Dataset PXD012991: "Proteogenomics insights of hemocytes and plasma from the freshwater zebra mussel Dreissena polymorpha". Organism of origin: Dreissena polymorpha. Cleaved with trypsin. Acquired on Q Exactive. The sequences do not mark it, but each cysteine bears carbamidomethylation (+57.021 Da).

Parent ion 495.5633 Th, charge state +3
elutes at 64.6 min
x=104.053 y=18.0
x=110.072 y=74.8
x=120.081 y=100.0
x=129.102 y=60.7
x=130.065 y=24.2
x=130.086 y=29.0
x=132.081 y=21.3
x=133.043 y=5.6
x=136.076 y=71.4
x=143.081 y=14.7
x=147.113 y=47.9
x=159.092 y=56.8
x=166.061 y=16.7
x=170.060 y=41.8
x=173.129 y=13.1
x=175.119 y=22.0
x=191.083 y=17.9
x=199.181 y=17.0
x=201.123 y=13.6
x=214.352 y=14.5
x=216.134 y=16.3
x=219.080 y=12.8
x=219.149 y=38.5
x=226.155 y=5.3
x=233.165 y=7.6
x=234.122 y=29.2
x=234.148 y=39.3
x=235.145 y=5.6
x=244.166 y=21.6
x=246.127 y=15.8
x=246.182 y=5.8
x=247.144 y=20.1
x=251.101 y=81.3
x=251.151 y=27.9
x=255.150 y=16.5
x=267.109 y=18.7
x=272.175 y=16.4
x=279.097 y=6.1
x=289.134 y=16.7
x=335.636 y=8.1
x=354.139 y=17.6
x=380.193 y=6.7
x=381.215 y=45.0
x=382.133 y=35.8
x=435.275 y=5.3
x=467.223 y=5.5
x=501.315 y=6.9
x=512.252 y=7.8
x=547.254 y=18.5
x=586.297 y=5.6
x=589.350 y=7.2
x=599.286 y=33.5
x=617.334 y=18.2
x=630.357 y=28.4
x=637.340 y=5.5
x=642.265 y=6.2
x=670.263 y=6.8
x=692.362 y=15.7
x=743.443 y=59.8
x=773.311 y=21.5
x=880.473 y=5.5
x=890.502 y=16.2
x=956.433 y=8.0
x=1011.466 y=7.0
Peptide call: DYIHEDISMFSK [confident, 99%]
Modifications: none | Calculated monoisotopic mass: 1483.6653 Da | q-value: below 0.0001 | Species: Dreissena polymorpha | Order taken from the database: D1-Y2, E5-D6
Peak annotations:
x=104.053 y=18.0 = immonium M
x=110.072 y=74.8 = immonium H
x=120.081 y=100.0 = immonium F
x=129.102 y=60.7 = y1-H2O
x=130.065 y=24.2 = ?
x=130.086 y=29.0 = y1-NH3
x=132.081 y=21.3 = ?
x=133.043 y=5.6 = ?
x=136.076 y=71.4 = immonium Y
x=143.081 y=14.7 = ?
x=147.113 y=47.9 = y1
x=159.092 y=56.8 = ?
x=166.061 y=16.7 = ?
x=170.060 y=41.8 = ?
x=173.129 y=13.1 = internal IS-CO
x=175.119 y=22.0 = ?
x=191.083 y=17.9 = internal SM-CO
x=199.181 y=17.0 = ?
x=201.123 y=13.6 = internal IS
x=214.352 y=14.5 = ?
x=216.134 y=16.3 = y2-H2O
x=219.080 y=12.8 = internal SM
x=219.149 y=38.5 = ?
x=226.155 y=5.3 = ?
x=233.165 y=7.6 = ?
x=234.122 y=29.2 = ?
x=234.148 y=39.3 = y2
x=235.145 y=5.6 = ?
x=244.166 y=21.6 = ?
x=246.127 y=15.8 = ?
x=246.182 y=5.8 = ?
x=247.144 y=20.1 = ?
x=251.101 y=81.3 = a2
x=251.151 y=27.9 = internal IH
x=255.150 y=16.5 = ?
x=267.109 y=18.7 = internal HE
x=272.175 y=16.4 = ?
x=279.097 y=6.1 = b2
x=289.134 y=16.7 = ?
x=335.636 y=8.1 = ?
x=354.139 y=17.6 = ?
x=380.193 y=6.7 = internal IHE
x=381.215 y=45.0 = y3
x=382.133 y=35.8 = internal HED
x=435.275 y=5.3 = ?
x=467.223 y=5.5 = ?
x=501.315 y=6.9 = ?
x=512.252 y=7.8 = y4
x=547.254 y=18.5 = y9 2+
x=586.297 y=5.6 = ?
x=589.350 y=7.2 = ?
x=599.286 y=33.5 = y5
x=617.334 y=18.2 = ?
x=630.357 y=28.4 = ?
x=637.340 y=5.5 = ?
x=642.265 y=6.2 = ?
x=670.263 y=6.8 = ?
x=692.362 y=15.7 = ?
x=743.443 y=59.8 = ?
x=773.311 y=21.5 = b6
x=880.473 y=5.5 = ?
x=890.502 y=16.2 = ?
x=956.433 y=8.0 = y8
x=1011.466 y=7.0 = ?